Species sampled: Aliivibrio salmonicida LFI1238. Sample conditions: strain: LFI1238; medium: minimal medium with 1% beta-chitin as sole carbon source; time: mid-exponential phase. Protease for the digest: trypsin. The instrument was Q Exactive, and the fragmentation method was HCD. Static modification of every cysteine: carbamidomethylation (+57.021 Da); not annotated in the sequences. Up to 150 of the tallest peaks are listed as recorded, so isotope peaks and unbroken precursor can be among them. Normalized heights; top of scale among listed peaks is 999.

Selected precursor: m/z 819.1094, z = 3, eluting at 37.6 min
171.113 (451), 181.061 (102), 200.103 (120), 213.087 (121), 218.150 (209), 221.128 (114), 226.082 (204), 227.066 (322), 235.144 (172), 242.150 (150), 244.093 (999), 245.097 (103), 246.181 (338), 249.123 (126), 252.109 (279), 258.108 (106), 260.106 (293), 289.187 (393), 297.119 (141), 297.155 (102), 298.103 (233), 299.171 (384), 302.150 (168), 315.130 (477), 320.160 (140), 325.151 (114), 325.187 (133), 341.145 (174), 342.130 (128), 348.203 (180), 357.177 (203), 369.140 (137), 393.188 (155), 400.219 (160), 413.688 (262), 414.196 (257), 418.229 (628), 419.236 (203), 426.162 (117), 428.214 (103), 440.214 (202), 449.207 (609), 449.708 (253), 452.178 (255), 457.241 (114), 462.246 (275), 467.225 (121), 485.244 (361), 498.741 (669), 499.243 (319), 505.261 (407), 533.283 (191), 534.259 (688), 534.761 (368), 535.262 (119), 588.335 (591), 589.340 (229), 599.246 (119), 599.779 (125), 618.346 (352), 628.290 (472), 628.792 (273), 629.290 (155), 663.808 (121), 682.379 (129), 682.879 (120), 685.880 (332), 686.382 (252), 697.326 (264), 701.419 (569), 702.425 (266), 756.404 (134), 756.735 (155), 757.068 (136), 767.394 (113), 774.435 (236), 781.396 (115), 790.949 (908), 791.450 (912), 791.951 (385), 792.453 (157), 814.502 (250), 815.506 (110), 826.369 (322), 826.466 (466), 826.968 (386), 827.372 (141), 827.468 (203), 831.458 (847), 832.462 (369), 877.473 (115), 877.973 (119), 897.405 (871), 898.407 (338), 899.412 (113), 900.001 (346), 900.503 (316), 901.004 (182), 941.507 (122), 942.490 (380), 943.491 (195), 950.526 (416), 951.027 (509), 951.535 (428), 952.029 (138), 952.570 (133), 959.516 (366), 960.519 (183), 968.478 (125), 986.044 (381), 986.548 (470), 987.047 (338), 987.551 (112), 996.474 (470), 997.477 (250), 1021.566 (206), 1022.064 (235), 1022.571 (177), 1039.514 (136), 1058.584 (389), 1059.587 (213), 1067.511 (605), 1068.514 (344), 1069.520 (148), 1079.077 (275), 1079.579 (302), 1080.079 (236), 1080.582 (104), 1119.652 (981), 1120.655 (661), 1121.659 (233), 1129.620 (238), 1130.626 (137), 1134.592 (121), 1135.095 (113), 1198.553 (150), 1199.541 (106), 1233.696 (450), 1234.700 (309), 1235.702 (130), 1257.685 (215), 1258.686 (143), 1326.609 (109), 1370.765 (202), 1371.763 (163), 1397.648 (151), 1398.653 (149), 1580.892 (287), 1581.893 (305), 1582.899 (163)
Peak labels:
218.150: y2
289.187: y3
418.229: y4
588.335: y6
701.419: y7
814.502: y8
1119.652: y11
1233.696: y12
1370.765: y13
685.880: y13++
1580.892: y15
790.949: y15++
826.466: y16++
900.001: y17++
950.526: y18++
986.044: y19++
1021.566: y20++
1079.077: y21++
171.113: b2
299.171: b3
414.196: b4
400.219: y4-H2O
1134.592: y22-NH3++
467.225: b5-H2O
258.108: DAA internal
302.150: ATF-H2O internal
315.130: QDA internal
320.160: ATF internal
348.203: PLH internal
357.177: IQD internal
428.214: IQDA internal
462.246: PLHN internal
419.236: y4 M+1
589.340: y6 M+1
686.382: y13++ M+1
702.425: y7 M+1
791.450: y15++ M+1
791.951: y15++ M+2
792.453: y15++ M+3
815.506: y8 M+1
826.968: y16++ M+1
827.468: y16++ M+2
900.503: y17++ M+1
901.004: y17++ M+2
951.027: y18++ M+1
951.535: y18++ M+2
952.029: y18++ M+3
986.548: y19++ M+1
987.047: y19++ M+2
987.551: y19++ M+3
1022.064: y20++ M+1
1022.571: y20++ M+2
1079.579: y21++ M+1
1080.079: y21++ M+2
1080.582: y21++ M+3
1120.655: y11 M+1
1121.659: y11 M+2
1135.095: y22-NH3++ M+1
1234.700: y12 M+1
1235.702: y12 M+2
1371.763: y13 M+1
1581.893: y15 M+1
1582.899: y15 M+2
Putative peptide: GIQDAATFAPLHNPAHIIGIEAAK
Reliability: near certain
Formula: C111H175N31O32 | Monoisotopic mass: 2454.3019 Da | Mass error: +1.8 ppm | Cleavages seen: 17 of 23 | Protein: Acetate kinase (ackA, B6EI59) | Residues: 110-133 | Species: Aliivibrio salmonicida | Residues the ladder does not order: G1-I2, P10-L11, P14-H16, G19-I20, A23-K24